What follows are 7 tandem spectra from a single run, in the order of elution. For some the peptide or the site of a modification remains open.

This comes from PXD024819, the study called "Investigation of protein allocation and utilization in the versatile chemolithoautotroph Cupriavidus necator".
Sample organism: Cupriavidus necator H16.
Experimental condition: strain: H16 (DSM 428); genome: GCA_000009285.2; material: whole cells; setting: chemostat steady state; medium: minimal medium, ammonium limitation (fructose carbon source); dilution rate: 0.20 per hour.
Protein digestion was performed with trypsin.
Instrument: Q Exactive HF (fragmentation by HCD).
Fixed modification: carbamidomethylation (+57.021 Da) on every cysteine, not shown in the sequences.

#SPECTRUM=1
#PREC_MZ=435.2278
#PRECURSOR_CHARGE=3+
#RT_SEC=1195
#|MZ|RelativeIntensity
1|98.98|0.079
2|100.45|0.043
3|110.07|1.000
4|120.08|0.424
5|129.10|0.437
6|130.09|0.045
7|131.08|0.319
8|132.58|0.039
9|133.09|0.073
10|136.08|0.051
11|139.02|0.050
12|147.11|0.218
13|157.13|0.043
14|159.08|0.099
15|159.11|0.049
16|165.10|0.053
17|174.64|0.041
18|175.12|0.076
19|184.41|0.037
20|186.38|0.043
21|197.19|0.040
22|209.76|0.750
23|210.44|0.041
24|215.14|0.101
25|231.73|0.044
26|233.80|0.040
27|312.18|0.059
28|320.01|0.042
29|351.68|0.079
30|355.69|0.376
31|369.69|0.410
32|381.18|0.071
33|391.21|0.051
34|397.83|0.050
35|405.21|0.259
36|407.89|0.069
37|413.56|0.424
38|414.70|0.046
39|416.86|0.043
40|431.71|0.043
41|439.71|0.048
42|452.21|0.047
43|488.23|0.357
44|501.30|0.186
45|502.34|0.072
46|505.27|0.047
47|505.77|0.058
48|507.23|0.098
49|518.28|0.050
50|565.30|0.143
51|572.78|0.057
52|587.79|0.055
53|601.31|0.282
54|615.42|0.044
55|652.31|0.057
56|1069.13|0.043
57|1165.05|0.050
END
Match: MRAEIHALSM[Oxidation]K selected as M+1
How sure: 0.99
Formula: C54H95N17O16S2
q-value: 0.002
Species: Cupriavidus necator
Precursor neutral mass: 1302.662 Da (M+1 peak)
Residues the ladder does not order: R2-E4
Labelled peaks: 110.07 (imm(H)), 129.10 (y(1)-H2O), 413.56 (p-CH4SO 3+), 369.69 (b(6) 2+), 488.23 (b(4)), 601.31 (b(5)), 405.21 (b(7) 2+), 147.11 (y(1)), 501.30 (y(5)-CH4SO), 565.30 (y(5)), 351.68 (y(6) 2+), 381.18 (y(3)), 505.77 (b(9) 2+ M+1), 391.21 (y(10) 3+), 505.27 (b(9) 2+), 130.09 (y(1)-NH3)

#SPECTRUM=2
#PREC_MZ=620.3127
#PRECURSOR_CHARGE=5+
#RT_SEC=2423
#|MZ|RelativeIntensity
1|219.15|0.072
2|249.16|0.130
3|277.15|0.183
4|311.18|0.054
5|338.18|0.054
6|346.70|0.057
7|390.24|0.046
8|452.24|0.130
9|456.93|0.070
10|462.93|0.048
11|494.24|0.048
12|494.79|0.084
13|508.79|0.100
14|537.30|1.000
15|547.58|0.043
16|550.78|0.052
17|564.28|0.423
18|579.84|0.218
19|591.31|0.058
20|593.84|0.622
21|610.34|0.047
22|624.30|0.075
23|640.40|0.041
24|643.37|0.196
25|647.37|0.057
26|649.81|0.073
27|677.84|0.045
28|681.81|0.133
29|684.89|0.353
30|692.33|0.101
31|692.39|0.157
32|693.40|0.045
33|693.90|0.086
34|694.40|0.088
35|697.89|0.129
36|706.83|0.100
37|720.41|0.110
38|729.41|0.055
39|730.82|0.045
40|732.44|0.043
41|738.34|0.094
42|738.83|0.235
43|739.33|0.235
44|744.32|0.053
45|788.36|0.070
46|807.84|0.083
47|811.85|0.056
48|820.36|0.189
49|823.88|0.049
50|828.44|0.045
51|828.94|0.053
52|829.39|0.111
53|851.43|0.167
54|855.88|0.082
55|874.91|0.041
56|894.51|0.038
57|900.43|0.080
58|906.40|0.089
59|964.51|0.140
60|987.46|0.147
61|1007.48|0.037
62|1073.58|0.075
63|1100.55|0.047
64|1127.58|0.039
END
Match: LRVDHAPNLGIVTAYNDM[Oxidation]LSAHQPYER selected as M+1
How sure: 0.99
Formula: C135H210N40O42S
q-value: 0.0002
Species: Cupriavidus necator
Precursor neutral mass: 3096.527 Da (M+1 peak)
Residues the ladder does not order: L1-H5, P7-N8, P24-R27
Labelled peaks: 537.30 (b(10) 2+), 593.84 (b(11) 2+), 564.28 (y(4)), 684.89 (b(13)-H2O 2+), 739.33 (y(12) 2+ M+1), 738.83 (y(12) 2+), 643.37 (b(12) 2+), 820.36 (y(13) 2+), 692.39 (b(6)), 987.46 (y(8)), 681.81 (y(11) 2+), 452.24 (b(8) 2+), 829.39 (y(6)), 720.41 (b(14)-H2O 2+), 692.33 (y(5)), 508.79 (b(9) 2+), 706.83 (y(12)-CH4SO 2+), 906.40 (y(15) 2+), 694.40 (b(13) 2+ M+1), 693.90 (b(13) 2+), 855.88 (y(14) 2+), 900.43 (y(7)), 624.30 (y(10) 2+), 1073.58 (b(10)), 649.81 (y(11)-CH4SO 2+), 788.36 (y(13)-CH4SO 2+), 346.70 (b(6) 2+), 811.85 (y(13)-NH3 2+), 729.41 (b(14) 2+), 311.18 (b(5) 2+), 338.18 (b(6)-NH3 2+), 550.78 (y(9) 2+), 823.88 (y(14)-CH4SO 2+), 494.24 (y(8) 2+), 462.93 (b(13) 3+), 1100.55 (y(9))

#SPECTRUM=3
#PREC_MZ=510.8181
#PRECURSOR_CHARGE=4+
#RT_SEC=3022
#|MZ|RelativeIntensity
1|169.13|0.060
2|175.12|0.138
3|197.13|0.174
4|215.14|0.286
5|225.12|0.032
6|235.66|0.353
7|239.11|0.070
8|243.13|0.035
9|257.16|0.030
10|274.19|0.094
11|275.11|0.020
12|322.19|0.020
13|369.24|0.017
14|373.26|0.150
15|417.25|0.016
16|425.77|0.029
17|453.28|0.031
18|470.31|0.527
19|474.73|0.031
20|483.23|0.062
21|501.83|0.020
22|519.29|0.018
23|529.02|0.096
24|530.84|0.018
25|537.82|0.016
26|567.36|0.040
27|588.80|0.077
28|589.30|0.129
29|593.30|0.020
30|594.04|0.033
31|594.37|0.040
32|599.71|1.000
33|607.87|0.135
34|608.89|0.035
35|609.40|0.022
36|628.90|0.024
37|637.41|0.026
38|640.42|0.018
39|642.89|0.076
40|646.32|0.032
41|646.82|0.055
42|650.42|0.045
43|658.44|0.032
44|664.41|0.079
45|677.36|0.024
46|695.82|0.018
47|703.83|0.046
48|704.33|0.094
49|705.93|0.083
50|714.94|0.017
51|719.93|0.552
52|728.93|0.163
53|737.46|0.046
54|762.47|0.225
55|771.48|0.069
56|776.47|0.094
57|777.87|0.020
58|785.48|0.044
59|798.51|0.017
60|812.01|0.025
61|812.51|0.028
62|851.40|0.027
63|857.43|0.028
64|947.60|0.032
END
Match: ELPDRIVLRPLPGLPVVR selected as M+1
How sure: 0.99
Formula: C94H163N27O23
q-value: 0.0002
Species: Cupriavidus necator
Precursor neutral mass: 2039.243 Da (M+1 peak)
Residues the ladder does not order: R5-I6, L8-R9, P10-L11
Labelled peaks: 599.71 (y(16) 3+), 719.93 (b(13)-H2O 2+), 470.31 (y(4)), 235.66 (y(4) 2+), 215.14 (a(2)), 197.13 (internal PV), 728.93 (b(13) 2+), 373.26 (y(3)), 175.12 (y(1)), 529.02 (y(14) 3+), 274.19 (y(2)), 776.47 (b(14)-H2O 2+), 642.89 (b(11)-H2O 2+), 169.13 (internal PV-CO), 737.46 (y(7)), 785.48 (b(14) 2+), 567.36 (y(15) 3+), 608.89 (y(11) 2+), 243.13 (b(2)), 947.60 (y(9)), 225.12 (b(2)-H2O), 658.44 (y(12) 2+), 453.28 (y(4)-NH3), 257.16 (y(2)-NH3), 637.41 (y(17) 3+), 593.30 (b(5)-H2O), 640.42 (y(6)), 369.24 (y(7) 2+), 537.82 (b(9)-H2O 2+)

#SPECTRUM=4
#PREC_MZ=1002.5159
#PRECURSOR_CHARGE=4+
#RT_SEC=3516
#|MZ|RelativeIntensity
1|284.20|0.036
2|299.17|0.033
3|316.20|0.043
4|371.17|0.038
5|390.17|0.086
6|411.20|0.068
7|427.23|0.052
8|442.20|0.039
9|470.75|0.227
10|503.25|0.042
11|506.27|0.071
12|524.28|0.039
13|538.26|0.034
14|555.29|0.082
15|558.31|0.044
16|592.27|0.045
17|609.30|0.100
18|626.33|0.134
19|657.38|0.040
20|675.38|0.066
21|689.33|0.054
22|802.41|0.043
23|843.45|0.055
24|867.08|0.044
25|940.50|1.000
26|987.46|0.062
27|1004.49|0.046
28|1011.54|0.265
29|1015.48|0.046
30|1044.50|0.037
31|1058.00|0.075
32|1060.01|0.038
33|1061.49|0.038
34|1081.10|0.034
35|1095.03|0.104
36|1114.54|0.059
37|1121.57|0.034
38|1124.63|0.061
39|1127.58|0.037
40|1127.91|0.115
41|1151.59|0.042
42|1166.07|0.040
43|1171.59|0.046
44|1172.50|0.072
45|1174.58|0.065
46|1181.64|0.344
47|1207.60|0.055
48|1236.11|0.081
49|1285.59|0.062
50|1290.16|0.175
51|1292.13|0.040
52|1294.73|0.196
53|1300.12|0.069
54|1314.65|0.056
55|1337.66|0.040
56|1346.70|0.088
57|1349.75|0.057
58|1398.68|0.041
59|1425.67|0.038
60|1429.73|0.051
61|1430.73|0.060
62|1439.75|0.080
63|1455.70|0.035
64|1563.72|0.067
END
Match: LANQQAPEYLWIGCSDSRVPANQILGLAPGEVFVHR selected as M+1
How sure: 0.99
Formula: C179H277N51O52S
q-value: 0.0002
Species: Cupriavidus necator
Precursor neutral mass: 4006.034 Da (M+1 peak)
Residues the ladder does not order: L1-N3, P7-Y9, G13-V19, P20-Q23, G30-E31, F33-R36
Labelled peaks: 940.50 (y(8)), 1181.64 (y(11)), 1011.54 (y(9)), 470.75 (y(8) 2+), 1294.73 (y(12)), 1290.16 (y(24) 2+), 626.33 (b(6)), 1127.91 (y(30) 3+ M+1), 1095.03 (b(19) 2+), 609.30 (b(6)-NH3), 1346.70 (y(25) 2+), 390.17 (internal PEY), 555.29 (b(5)), 1439.75 (y(26) 2+), 506.27 (y(9) 2+), 1300.12 (b(23) 2+), 411.20 (internal PANQ), 1124.63 (y(10)), 1430.73 (y(26)-H2O 2+), 1314.65 (b(11)), 843.45 (y(7)), 689.33 (internal PEYLW), 427.23 (b(4)), 1015.48 (b(9)), 558.31 (y(4)), 802.41 (internal PEYLWI), 503.25 (internal PEYL), 657.38 (y(5)), 524.28 (internal PANQI), 442.20 (internal ANQQ), 371.17 (internal NQQ), 1127.58 (y(30) 3+), 284.20 (internal ILG), 538.26 (b(5)-NH3), 299.17 (b(3))

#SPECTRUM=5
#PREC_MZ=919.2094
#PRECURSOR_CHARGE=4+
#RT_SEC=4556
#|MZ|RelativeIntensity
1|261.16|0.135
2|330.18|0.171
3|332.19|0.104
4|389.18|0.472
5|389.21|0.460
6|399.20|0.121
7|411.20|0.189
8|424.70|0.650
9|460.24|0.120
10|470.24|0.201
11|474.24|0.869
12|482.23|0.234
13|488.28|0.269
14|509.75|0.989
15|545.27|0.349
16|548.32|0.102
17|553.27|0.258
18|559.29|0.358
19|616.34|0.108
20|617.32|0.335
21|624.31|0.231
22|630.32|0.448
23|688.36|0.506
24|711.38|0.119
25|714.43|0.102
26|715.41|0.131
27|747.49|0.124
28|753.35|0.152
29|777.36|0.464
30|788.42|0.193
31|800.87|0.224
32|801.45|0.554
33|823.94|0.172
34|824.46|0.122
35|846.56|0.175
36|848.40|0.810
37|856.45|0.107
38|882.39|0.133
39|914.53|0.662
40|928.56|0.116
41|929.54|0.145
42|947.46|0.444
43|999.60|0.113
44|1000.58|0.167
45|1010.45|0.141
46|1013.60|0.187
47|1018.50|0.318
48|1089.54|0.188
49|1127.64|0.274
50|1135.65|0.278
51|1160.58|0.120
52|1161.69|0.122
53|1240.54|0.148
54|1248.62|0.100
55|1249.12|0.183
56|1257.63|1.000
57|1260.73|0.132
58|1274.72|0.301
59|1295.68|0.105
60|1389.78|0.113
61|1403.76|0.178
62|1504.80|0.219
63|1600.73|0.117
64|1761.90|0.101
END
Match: [Delta:H(2)C(2)]-FGVSAAAM[Oxidation]AVAAAPGAGGAAAAEEQTEFNVILAEVGANK
How sure: 0.75
Precursor neutral mass: 3672.808 Da
Labelled peaks: 1257.63 (b(14)), 848.40 (b(9)), 914.53 (y(9)), 801.45 (y(8)), 688.36 (y(7)), 389.18 (internal AM[Oxidation]AV), 777.36 (b(8)), 389.21 (y(4)), 630.32 (b(7)), 947.46 (b(10)), 559.29 (b(6)), 617.32 (y(6)), 1018.50 (b(11)), 1274.72 (y(12)), 1127.64 (y(11)), 488.28 (y(5)), 1504.80 (y(14)), 470.24 (b(5)-H2O), 411.20 (internal PGAGGA), 1089.54 (b(12)), 1013.60 (y(10)), 1249.12 (y(26)-NH3 2+), 1403.76 (y(13)), 330.18 (b(3)), 261.16 (y(2)), 399.20 (b(4)-H2O), 1160.58 (b(13)), 332.19 (y(3)), 1761.90 (y(16)), 1248.62 (y(26)-H2O 2+)

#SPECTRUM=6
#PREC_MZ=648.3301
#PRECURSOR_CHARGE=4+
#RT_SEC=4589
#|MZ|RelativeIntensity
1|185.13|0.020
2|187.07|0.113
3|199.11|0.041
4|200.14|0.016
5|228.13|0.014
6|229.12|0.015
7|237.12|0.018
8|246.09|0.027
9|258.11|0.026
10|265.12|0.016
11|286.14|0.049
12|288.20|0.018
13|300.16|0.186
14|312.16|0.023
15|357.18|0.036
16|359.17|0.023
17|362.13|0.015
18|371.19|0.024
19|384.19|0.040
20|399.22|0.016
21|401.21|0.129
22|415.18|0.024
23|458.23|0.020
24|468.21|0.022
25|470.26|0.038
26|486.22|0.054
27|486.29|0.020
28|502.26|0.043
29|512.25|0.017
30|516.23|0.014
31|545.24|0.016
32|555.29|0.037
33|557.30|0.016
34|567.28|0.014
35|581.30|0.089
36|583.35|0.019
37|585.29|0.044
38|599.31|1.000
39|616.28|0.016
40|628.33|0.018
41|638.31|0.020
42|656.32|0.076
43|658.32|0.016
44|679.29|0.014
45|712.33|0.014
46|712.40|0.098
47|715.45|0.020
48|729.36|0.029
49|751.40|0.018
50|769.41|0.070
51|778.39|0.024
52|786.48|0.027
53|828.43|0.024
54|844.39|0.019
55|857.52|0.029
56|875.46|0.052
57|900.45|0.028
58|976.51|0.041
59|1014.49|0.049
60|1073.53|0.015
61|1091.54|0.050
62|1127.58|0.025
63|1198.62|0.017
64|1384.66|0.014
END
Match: GELGEVAIMNLADALDTYIPTPER selected as M+2
How sure: 0.99
Formula: C113H182N28O39S
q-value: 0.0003
Species: Cupriavidus necator
Precursor neutral mass: 2589.291 Da (M+2 peak)
Residues the ladder does not order: G1-E2, D13-L15, P22-R24
Labelled peaks: 599.31 (y(5)), 300.16 (b(3)), 401.21 (y(3)), 187.07 (b(2)), 712.40 (y(6)), 581.30 (y(5)-H2O), 656.32 (b(7)), 769.41 (b(8)), 486.22 (b(5)), 875.46 (y(7)), 1091.54 (y(9)), 286.14 (internal GEV), 1014.49 (b(10)), 585.29 (b(6)), 502.26 (y(4)), 199.11 (internal PT), 976.51 (y(8)), 384.19 (y(3)-NH3), 357.18 (b(4)), 900.45 (b(9)), 246.09 (internal MN), 258.11 (internal ADA), 1127.58 (b(11)), 371.19 (internal LADA), 415.18 (internal DALD), 359.17 (internal IMN), 468.21 (b(5)-H2O), 638.31 (b(7)-H2O), 185.13 (internal AI), 458.23 (a(5)), 237.12 (internal TY-CO), 751.40 (b(8)-H2O), 628.33 (a(7)), 1198.62 (b(12)), 399.22 (internal LGEV), 265.12 (internal TY), 200.14 (internal NL-CO), 229.12 (internal EV), 1073.53 (y(9)-H2O), 228.13 (internal NL), 567.28 (b(6)-H2O)

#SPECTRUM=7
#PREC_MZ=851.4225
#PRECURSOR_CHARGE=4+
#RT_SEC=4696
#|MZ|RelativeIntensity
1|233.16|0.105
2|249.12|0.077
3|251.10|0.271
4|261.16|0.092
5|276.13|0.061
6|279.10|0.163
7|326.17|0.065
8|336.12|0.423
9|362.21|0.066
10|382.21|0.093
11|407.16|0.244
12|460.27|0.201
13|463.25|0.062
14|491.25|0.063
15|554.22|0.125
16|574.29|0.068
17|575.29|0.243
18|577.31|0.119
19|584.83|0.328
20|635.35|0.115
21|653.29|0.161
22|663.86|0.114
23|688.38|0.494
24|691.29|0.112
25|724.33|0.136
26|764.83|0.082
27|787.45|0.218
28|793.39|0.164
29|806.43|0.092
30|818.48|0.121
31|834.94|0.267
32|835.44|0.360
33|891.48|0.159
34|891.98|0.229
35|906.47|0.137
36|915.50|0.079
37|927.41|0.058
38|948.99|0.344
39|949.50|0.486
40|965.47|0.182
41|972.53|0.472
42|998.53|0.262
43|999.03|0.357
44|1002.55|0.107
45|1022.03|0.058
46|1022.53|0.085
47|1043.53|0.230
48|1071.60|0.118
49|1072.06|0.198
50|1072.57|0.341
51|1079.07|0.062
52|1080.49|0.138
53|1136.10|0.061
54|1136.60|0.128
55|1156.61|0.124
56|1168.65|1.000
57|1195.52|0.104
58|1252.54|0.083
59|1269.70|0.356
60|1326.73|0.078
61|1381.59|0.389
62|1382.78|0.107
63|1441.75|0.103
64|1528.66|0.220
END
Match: DLTHGEAQLDDGEFIETFITPVGQVIDWVR selected as M+2
How sure: 0.70
Alternative assignments: DLTHGEAQLDDGEFLETFITPVGQVIDWVR selected as M+2 0.30
Precursor neutral mass: 3401.661 Da (M+2 peak)
Labelled peaks (best match): 1168.65 (y(10)), 688.38 (y(5)), 972.53 (y(8)), 1381.59 (b(13)), 1269.70 (y(11)), 584.83 (y(10) 2+), 575.29 (y(4)), 1528.66 (b(14)), 787.45 (y(6)), 460.27 (y(3)), 965.47 (b(9)), 653.29 (b(6)), 1080.49 (b(10)), 724.33 (b(7)), 1071.60 (y(9)), 635.35 (y(11) 2+), 691.29 (b(13) 2+), 1382.78 (y(12)), 233.16 (internal FI-CO), 1195.52 (b(11)), 382.21 (internal PVGQ), 261.16 (internal FI), 1252.54 (b(12)), 764.83 (b(14) 2+), 915.50 (y(7)), 249.12 (internal TF), 362.21 (internal TFI), 491.25 (internal FIET), 463.25 (internal TFIT), 927.41 (b(17)-H2O 2+)